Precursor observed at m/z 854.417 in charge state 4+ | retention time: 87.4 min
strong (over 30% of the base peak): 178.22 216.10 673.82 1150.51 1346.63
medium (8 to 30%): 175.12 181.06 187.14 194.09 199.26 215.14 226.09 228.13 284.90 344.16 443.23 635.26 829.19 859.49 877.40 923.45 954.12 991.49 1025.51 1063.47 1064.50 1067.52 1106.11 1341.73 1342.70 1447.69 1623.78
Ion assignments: 1346.63 = y10, 1150.51 = y8, 673.82 = y10++, 216.10 = b2, 344.16 = b3, 443.23 = b4, 877.40 = y6, 1063.47 = y7, 991.49 = y24+++, 1447.69 = y11, 635.26 = y5, 175.12 = y1
Shortlist:
1. SQQVIVQGVHELYDLEETPVSWK(+114.04)DDTER, probability 90%
Formula: C148H228N40O53; Monoisotopic mass: 3413.6375 Da; Matched intensity: 54%; Cleavages seen: 10 of 27; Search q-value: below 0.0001

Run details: Species: Homo sapiens. Sample details: strain: HEK293T; material: cells; genotype: mysterin wild type overexpression; extract: K-ε-GG ubiquitin remnant peptide enrichment. The proteins had been digested by trypsin. MS/MS on Orbitrap Fusion Lumos, fragmentation by HCD.